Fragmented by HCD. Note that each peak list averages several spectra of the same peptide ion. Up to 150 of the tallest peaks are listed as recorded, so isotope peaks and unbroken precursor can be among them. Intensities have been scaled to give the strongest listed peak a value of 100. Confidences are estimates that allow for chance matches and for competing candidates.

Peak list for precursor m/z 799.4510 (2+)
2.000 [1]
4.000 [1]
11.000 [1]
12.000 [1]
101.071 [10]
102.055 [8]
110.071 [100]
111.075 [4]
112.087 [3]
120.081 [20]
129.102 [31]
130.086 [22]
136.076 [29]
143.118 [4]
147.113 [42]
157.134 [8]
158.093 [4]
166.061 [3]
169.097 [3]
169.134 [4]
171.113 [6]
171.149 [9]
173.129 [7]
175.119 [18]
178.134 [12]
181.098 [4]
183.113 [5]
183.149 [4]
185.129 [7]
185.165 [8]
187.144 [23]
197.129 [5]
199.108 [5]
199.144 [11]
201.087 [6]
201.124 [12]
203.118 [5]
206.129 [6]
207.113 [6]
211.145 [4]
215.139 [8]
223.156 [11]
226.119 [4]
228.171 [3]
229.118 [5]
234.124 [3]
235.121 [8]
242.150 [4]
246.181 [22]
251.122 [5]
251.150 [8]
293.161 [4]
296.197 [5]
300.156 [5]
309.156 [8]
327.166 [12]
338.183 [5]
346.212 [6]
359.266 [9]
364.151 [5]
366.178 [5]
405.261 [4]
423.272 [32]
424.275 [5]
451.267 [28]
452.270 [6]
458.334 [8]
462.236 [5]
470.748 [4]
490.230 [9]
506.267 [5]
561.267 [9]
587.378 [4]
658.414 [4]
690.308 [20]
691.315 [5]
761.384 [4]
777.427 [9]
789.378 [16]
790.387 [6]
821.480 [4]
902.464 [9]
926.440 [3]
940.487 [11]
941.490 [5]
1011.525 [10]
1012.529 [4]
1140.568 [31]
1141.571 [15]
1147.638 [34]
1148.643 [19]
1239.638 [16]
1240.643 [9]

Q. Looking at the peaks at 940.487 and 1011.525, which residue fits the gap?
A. It works out to 71.038, which fits alanine (A) (residue mass 71.037).

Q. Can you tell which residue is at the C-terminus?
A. The residue is lysine (K).

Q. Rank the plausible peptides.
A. LSLHPTQYAEVLVK
Estimated probability: 0.99

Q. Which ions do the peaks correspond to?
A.
- immonium Q, 101.071
- immonium E, 102.055
- immonium H, 110.071
- immonium H M+1, 111.075
- y1-H2O, 129.102
- y1-NH3, 130.086
- immonium Y, 136.076
- y1, 147.113
- int PT-CO, 171.113
- a2, 173.129
- int PT-H2O, 181.098
- b2-H2O, 183.113
- int PT, 199.108
- int AE, 201.087
- b2, 201.124
- int LH-CO, 223.156
- y2-H2O, 228.171
- int EV, 229.118
- int HP, 235.121
- y2, 246.181
- int LH, 251.150
- b3-H2O, 296.197
- int AEV, 300.156
- int PTQ-H2O, 309.156
- int PTQ, 327.166
- int SLH, 338.183
- y3, 359.266
- int YAE, 364.151
- a4, 423.272
- a4 M+1, 424.275
- b4, 451.267
- b4 M+1, 452.270
- y4, 458.334
- b8-NH3 2+, 462.236
- b8 2+, 470.748
- int PTQY, 490.230
- b9 2+, 506.267
- int PTQYA, 561.267
- y5, 587.378
- y6, 658.414
- int PTQYAE, 690.308
- int PTQYAE M+1, 691.315
- b7, 777.427
- y7, 821.480
- b8, 940.487
- b8 M+1, 941.490
- b9, 1011.525
- b9 M+1, 1012.529
- b10, 1140.568
- b10 M+1, 1141.571
- y10, 1147.638
- y10 M+1, 1148.643
- b11, 1239.638
- b11 M+1, 1240.643

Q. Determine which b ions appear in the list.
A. b2, b4, b7, b8, b9, b10 and b11.

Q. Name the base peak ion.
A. At m/z 110.071: immonium H, corresponding to the immonium ion of histidine.

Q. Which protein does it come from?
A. Phosphoenolpyruvate carboxykinase (ATP) (pckA, P22259), residues 414 to 427.